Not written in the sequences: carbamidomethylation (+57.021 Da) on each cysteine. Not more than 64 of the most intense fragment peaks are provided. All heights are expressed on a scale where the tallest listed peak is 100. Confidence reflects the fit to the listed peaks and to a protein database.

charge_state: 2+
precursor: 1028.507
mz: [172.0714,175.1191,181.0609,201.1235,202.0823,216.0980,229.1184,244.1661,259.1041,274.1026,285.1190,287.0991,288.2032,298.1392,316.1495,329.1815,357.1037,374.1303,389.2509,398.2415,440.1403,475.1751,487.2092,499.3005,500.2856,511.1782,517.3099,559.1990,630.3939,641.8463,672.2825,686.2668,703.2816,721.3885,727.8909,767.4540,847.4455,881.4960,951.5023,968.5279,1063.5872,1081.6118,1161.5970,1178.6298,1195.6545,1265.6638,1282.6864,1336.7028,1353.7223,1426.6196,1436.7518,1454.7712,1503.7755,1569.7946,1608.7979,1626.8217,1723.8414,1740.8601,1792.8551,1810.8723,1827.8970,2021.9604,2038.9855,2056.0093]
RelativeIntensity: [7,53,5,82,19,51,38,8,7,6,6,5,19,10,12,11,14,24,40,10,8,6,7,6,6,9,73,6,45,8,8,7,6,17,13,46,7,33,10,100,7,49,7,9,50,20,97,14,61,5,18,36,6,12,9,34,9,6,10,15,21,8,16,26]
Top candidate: DISNGDTASNLSNHIQTLR, 99%
Modifications: none; Monoisotopic mass: 2054.9981 Da; Neutral mass: 2054.999 Da
Peak assignments: 968.5279: y8, 1282.6864: y11, 201.1235: a2, 517.3099: y4, 1353.7223: y12, 175.1191: y1, 1195.6545: y10, 1081.6118: y9, 767.4540: y6, 630.3939: y5, 389.2509: y3, 229.1184: b2, 1454.7712: y13, 1626.8217: y15, 881.4960: y7, 2056.0093: precursor, 374.1303: internal-SNGD, 1827.8970: y17, 1265.6638: y11-NH3, 288.2032: y2, 202.0823: internal-SN, 1436.7518: y13-H2O, 1810.8723: y17-NH3, 1336.7028: y12-NH3, 727.8909: y13²⁺, 1569.7946: y14, 316.1495: b3, 298.1392: b3-H2O, 951.5023: y8-NH3, 1723.8414: y16-NH3, 1178.6298: y10-NH3, 1608.7979: y15-H2O, 641.8463: y11²⁺, 259.1041: internal-SNG, 172.0714: internal-NG, 686.2668: b7-NH3, 274.1026: internal-GDT, 499.3005: y4-H2O, 1740.8601: y16, 500.2856: y4-NH3, 1426.6196: b14, 287.0991: internal-NGD

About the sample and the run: Species listed for the study: Spodoptera frugiperda and Trichoplusia ni. Recorded for this sample: strain: Sf21; material: cells; extract: tryptic peptides, high pH reversed-phase prefractionated; method: MaxQuant Andromeda peak list, HCD FTMS. Digestion protease: trypsin. These are deconvoluted peaks, so an ion of higher charge, the precursor included, can appear at its 1+ m/z.